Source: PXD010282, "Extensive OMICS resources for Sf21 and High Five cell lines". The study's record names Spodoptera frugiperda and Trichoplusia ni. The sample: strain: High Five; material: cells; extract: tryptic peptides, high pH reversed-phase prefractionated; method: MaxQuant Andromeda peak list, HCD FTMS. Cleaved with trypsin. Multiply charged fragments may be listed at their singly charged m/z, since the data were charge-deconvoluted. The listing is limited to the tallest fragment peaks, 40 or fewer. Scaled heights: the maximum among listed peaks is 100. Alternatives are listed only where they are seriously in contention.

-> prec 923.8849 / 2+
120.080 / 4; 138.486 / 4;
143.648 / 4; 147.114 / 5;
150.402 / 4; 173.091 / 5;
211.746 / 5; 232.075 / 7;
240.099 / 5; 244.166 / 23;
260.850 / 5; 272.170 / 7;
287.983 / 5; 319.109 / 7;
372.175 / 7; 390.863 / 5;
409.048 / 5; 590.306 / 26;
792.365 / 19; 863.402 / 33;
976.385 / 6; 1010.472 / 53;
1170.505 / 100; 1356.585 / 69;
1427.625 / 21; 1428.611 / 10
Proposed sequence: TASC(cam)AWC(cam)FASDFNGPR - 0.99
Modifications: carbamidomethylation on C4 and carbamidomethylation on C7; Elemental formula: C79H111N23O25S2; Error: -0.6 ppm; Cleavages seen: 9 of 15; Measured neutral mass: 1845.755 Da; Stretches of unproven order: T1-A2, S3-C4, S10-D11, F12-G14, P15-R16
What each peak is: 272.17 is y2; 590.31 is y5; 792.37 is y7; 863.40 is y8; 1010.47 is y9; 1170.51 is y10; 1356.59 is y11; 1427.63 is y12; 173.09 is b2; 232.08 is internal-C(cam)A; 319.11 is internal-ASC(cam); 120.08 is immonium F